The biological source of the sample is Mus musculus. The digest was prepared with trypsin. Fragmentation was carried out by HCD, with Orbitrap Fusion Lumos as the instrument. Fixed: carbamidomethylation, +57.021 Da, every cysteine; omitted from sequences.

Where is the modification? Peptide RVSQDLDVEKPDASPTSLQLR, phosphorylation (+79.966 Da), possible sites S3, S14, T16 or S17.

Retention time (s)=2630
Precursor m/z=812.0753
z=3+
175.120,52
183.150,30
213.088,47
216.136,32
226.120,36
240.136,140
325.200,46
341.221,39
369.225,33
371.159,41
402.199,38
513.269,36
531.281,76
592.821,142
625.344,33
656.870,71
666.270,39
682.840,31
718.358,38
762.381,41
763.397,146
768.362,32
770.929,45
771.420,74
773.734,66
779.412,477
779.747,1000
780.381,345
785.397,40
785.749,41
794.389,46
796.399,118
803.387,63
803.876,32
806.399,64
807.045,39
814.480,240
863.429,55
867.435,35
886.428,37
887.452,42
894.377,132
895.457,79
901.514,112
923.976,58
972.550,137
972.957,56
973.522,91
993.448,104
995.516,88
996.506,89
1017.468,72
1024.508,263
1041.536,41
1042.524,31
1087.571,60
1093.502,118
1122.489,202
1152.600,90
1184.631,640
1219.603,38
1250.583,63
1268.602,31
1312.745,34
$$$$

Supporting ion data: y11 2+ at 592.821, b9 at 1122.489 and y11 at 1184.631. Fit: S3, not S14. Take y7 at 814.480, b9 at 1122.489 and y11 at 1184.631: this evidence fits S3 and not T16. y7 at 814.480, b9 at 1122.489 and y11 at 1184.631: consistent with S3, not with S17. Site assignment: S3 (RVS[Phospho]QDLDVEKPDASPTSLQLR).

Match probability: 0.99
Ion assignments:
  175.120 y1
  213.088 PD internal
  325.200 b3-H3PO4
  371.159 PDAS internal
  592.821 y11 2+
  625.344 b11-H3PO4 2+
  656.870 y12 2+
  666.270 b5
  682.840 b12-H3PO4 2+
  718.358 b13-H3PO4 2+
  770.929 y14 2+
  779.412 parent-H3PO4 3+
  779.747 parent-H3PO4 3+ isotope
  796.399 b7-H3PO4
  806.399 parent-NH3 3+
  814.480 y7
  894.377 b7
  895.457 b8-H3PO4
  901.514 y8
  972.550 y9
  993.448 b8
  1024.508 b9-H3PO4
  1087.571 y10
  1122.489 b9
  1152.600 b10-H3PO4
  1184.631 y11
  1250.583 b10
  1312.745 y12